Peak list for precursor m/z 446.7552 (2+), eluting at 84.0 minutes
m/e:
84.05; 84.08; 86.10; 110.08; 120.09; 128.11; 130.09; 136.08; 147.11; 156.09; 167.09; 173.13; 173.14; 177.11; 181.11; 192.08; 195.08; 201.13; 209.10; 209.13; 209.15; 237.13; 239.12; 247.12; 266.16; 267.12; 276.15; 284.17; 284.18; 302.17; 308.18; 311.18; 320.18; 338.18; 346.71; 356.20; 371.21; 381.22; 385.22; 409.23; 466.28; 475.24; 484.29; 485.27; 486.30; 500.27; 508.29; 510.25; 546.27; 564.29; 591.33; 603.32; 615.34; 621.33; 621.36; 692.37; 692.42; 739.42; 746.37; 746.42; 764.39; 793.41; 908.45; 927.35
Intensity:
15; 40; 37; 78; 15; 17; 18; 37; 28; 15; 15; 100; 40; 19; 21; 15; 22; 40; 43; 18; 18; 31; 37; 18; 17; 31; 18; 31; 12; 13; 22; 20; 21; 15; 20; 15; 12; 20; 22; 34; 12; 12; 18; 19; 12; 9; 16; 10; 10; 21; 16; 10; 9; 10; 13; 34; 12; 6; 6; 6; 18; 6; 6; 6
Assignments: 173.13 = a_2, 84.08 = immonium K-NH3, 201.13 = b_2, 692.37 = y_6, 409.23 = b_4, 284.17 = y_2, 147.11 = y_1, 385.22 = y_3, 308.18 = internal AHV, 311.18 = y_5²⁺, 346.71 = y_6²⁺, 130.09 = y_1-NH3, 484.29 = y_4, 266.16 = y_2-H2O, 591.33 = b_6-H2O, 508.29 = b_5, 338.18 = y_6-NH3²⁺, 621.36 = y_5, 302.17 = y_5-H2O²⁺, 466.28 = y_4-H2O, 746.42 = b_7
Rank 1: SLAHVTHK, 99%
Theoretical neutral mass: 891.4926 Da
Intensity explained: 39%
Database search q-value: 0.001
Protein: Catalase (katA, P77872)
Location: 451-458
Observed mass: 891.496 Da
Termini: one end was not made by the enzyme
Order taken from the database: S1-L2

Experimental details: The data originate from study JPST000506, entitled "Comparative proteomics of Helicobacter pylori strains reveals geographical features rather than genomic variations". Sample details: organism: Helicobacter pylori. Peptides were produced with trypsin as the protease.